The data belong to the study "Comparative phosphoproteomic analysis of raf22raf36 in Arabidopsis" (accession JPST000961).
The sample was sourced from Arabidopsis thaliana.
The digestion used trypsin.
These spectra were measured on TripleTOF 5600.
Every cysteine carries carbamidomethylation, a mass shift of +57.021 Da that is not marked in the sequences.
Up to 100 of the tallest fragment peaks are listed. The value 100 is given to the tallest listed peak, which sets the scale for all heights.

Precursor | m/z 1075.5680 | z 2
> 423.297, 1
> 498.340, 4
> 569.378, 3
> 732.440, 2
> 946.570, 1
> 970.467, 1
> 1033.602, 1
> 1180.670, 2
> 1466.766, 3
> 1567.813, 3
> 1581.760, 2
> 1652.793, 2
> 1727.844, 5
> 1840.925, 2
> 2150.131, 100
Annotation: 498.340 = y4 | 569.378 = y5 | 732.440 = y6 | 946.570 = y8 | 1033.602 = y9 | 1180.670 = y10 | 1466.766 = y13 | 1567.813 = y14 | 1727.844 = y15 | 1840.925 = y16 | 423.297 = b4 | 970.467 = b9 | 1581.760 = b14 | 1652.793 = b15 | 2150.131 = precursor
First choice: VPIICTGNDFSTLYAPLIR - 0.99
Monoisotopic mass: 2149.1242 Da
Intensity explained: 100%
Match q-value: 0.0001
Residues whose order the peaks leave open: V1-I3, G7-D9, T12-L13, P16-R19